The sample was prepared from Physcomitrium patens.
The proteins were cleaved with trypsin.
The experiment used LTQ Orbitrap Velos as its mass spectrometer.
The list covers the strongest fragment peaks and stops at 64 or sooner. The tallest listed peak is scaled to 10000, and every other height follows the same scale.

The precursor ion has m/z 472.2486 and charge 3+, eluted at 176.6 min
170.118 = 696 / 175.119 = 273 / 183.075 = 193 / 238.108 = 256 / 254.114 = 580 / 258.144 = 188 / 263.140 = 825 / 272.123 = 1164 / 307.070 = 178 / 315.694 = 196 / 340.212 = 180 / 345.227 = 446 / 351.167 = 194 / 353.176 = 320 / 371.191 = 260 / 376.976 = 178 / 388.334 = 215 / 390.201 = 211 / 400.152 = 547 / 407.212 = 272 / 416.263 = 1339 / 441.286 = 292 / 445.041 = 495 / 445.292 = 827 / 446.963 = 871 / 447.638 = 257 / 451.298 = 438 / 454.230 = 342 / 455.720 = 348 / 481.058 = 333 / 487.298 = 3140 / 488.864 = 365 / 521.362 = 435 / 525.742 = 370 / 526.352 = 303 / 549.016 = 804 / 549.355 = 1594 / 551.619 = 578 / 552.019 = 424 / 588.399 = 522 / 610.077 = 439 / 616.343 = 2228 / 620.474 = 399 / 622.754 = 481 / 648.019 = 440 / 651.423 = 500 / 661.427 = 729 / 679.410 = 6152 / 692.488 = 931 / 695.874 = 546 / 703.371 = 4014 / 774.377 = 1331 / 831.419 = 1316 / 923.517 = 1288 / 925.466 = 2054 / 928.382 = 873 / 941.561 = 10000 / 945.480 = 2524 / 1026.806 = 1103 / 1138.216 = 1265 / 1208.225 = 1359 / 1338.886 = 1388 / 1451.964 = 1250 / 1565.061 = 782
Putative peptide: (ac)-ASAVVNQSEAAAVR
Confidence: firm, 99%
Elemental formula: C58H99N19O22
Precursor mass error: +2.0 ppm
Explained intensity: 28%
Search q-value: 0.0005
Order not shown by the fragments: A1-A3, A12-V13
Assignments:
y7	703.371
y5	487.298
y9	945.480
y6	616.343
y4	416.263
y8	831.419
b3	272.123
b3-H2O	254.114
y3	345.227
b4-H2O	353.176
y1	175.119
y8-H2O(2+)	407.212
b4	371.191
b2-H2O	183.075
internal-SAV	258.144